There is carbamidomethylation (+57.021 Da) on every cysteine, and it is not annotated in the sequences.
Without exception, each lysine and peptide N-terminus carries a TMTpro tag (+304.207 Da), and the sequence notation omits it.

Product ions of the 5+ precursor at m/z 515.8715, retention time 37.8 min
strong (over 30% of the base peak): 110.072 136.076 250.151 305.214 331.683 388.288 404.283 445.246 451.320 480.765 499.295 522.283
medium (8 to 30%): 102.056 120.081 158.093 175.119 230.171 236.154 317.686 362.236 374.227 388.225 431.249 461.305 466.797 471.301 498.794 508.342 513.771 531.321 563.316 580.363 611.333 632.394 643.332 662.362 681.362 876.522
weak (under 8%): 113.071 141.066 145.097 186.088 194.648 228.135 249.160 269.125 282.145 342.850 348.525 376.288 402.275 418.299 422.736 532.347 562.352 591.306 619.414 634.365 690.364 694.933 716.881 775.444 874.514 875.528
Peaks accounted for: 175.119 y1 +R | 498.794 y5(2+) | 563.316 y6(2+) +E | 643.332 y7(2+) +C | 362.236 b1 +G | 499.295 b2 +H | 250.151 b2(2+) | 662.362 b3 +Y | 331.683 b3(2+) | 775.444 b4 +L | 388.225 b4(2+) | 445.246 b5(2+) +N | 480.765 b6(2+) +A | 158.093 y1-NH3 | 466.797 y5-CH4SO(2+) | 531.321 y6-CH4SO(2+) | 611.333 y7-CH4SO(2+) | 522.283 b7-H2O(2+) | 471.301 a2 | 634.365 a3 | 186.088 int. NA | 228.135 int. LN | 102.056 imm E | 110.072 imm H | 136.076 imm Y | 305.214 cleaved tag
Candidate: GHYLNATAGTCEEM[Oxidation]IKR (confidence 50%) or GHYLNATAGTCEEM[Oxidation]LKR (confidence 50%)
I/L variants: identical fragment masses.
Precursor neutral mass: 2574.321 Da

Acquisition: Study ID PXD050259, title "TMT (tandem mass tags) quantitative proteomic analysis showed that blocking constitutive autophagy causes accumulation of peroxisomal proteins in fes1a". Taxonomy: Arabidopsis thaliana. Protein cleavage by trypsin. Precursors were fragmented using HCD; instrument: Q Exactive HF.